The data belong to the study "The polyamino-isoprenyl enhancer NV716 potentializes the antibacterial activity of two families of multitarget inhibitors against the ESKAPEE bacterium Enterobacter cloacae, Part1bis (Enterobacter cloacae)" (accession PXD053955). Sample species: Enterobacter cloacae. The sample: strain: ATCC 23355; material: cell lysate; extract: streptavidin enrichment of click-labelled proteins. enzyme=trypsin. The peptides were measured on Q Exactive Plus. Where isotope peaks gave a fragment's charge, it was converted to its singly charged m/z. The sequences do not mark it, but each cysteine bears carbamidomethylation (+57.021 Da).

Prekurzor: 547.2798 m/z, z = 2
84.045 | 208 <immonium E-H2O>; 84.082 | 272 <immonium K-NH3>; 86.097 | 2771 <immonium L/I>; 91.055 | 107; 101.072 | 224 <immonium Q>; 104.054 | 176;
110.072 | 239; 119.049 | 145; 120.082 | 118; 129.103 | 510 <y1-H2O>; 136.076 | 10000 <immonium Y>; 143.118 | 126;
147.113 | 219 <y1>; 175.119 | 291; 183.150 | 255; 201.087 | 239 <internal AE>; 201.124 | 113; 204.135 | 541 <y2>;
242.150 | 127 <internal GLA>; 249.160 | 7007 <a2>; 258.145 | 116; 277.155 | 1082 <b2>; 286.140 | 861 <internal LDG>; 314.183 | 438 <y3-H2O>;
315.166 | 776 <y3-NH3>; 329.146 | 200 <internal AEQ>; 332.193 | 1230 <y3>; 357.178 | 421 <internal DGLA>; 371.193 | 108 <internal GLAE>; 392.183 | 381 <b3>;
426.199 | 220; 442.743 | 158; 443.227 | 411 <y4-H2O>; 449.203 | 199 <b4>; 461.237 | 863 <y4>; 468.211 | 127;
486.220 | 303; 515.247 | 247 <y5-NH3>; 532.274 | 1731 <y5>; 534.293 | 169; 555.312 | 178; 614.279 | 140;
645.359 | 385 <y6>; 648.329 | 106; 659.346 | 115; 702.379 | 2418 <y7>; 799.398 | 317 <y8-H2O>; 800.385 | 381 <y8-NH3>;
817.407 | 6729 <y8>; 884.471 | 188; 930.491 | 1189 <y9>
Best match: YLDGLAEQGK
Confidence in the match: 99%
Molecular formula: C48H76N12O17
Calculated monoisotopic mass: 1092.5451 Da
Precursor mass error: -0.1 ppm
Share of listed intensity explained: 93%
Bonds covered: 9 of 9
Order not fixed by the main ion series: none